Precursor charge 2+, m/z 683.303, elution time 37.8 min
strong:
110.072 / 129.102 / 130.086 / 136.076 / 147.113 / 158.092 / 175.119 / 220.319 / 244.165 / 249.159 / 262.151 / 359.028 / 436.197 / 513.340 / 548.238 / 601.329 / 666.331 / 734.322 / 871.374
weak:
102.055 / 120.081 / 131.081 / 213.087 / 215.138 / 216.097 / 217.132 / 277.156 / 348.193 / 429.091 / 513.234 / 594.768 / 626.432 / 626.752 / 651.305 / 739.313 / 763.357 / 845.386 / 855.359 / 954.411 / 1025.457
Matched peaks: 175.12 [y1], 262.15 [y2], 548.24 [y5], 734.32 [y6], 871.37 [y7], 436.20 [y7++], 626.75 [y10++], 277.16 [b2], 348.19 [b3], 158.09 [y1-NH3], 1025.46 [y9-CH4SO], 249.16 [a2], 651.31 [precursor-CH4SO++], 110.07 [Imm-H], 136.08 [Imm-Y]
Candidates:
1. IYAM[Oxidation]HWGNDSR (99%)
Mods: oxidation on M4; Calculated mass: 1364.5932 Da; Explained intensity: 53%; Backbone bonds with an ion: 8 of 10; Species: Drosophila melanogaster; Order not fixed by the main ion series: G7-D9

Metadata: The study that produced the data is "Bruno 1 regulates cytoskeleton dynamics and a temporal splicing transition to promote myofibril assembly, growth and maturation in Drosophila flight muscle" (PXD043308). Taxonomy: Drosophila melanogaster. Experimental condition: material: flight muscle. The proteins underwent trypsin digestion. Mass spectrometer Q Exactive HF, fragmentation HCD.